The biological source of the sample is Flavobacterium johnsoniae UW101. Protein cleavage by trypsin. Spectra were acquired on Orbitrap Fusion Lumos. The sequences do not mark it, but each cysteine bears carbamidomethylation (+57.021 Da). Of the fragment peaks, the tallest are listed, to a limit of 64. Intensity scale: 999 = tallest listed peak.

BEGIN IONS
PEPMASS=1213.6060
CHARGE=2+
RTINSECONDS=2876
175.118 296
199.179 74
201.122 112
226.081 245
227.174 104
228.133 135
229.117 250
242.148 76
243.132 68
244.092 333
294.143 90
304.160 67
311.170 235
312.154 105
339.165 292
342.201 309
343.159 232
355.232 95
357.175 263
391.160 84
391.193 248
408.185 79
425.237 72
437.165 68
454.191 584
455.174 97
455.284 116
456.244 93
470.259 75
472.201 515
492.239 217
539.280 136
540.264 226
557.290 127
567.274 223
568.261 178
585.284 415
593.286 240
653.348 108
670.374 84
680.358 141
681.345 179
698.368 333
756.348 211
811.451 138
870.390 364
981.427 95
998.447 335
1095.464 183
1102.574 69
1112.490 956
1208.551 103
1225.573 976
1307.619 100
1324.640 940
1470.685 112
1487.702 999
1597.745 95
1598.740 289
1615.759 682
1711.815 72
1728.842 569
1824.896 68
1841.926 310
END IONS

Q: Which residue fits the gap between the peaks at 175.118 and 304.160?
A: Measured gap 129.042 versus residue mass 129.043: a match to glutamate (E).

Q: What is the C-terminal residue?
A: Residue: arginine (R).

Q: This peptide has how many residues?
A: Length: 20 residues.

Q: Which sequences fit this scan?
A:
* ENIDILLQYVINQNYTTSER (99%)

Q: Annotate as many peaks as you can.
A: y1 at 175.12, y2 at 304.16, y3 at 391.19, y4 at 492.24, y5 at 593.29, y6 at 756.35, y7 at 870.39, y8 at 998.45, y9 at 1112.49, y10 at 1225.57, y11 at 1324.64, y12 at 1487.70, y13 at 1615.76, y14 at 1728.84, y15 at 1841.93, b2 at 244.09, b3 at 357.18, b4 at 472.20, b5 at 585.28, b6 at 698.37, b7 at 811.45, b9 at 1102.57, y8-NH3 at 981.43, y9-NH3 at 1095.46, y10-NH3 at 1208.55, y11-NH3 at 1307.62, y12-NH3 at 1470.69, y13-H2O at 1597.75, y13-NH3 at 1598.74, y14-NH3 at 1711.82, y15-NH3 at 1824.90, b2-H2O at 226.08, b3-H2O at 339.17, b4-H2O at 454.19, b4-NH3 at 455.17, b5-H2O at 567.27, b5-NH3 at 568.26, b6-H2O at 680.36, b6-NH3 at 681.35, a5 at 557.29, a6 at 670.37, int IL-CO at 199.18, int ID-CO at 201.12, int IL at 227.17, int NI at 228.13, int ID at 229.12, int LQ at 242.15, int IDI at 342.20, int NID at 343.16, int LLQ at 355.23, int IDIL at 455.28, int NIDI at 456.24

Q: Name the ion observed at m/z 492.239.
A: The signal at m/z 492.239 corresponds to y4, namely the last 4 residues (TSER), charge 1+.

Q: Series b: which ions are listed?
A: b2, b3, b4, b5, b6, b7 and b9.

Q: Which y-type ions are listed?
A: y1, y2, y3, y4, y5, y6, y7, y8, y9, y10, y11, y12, y13, y14 and y15.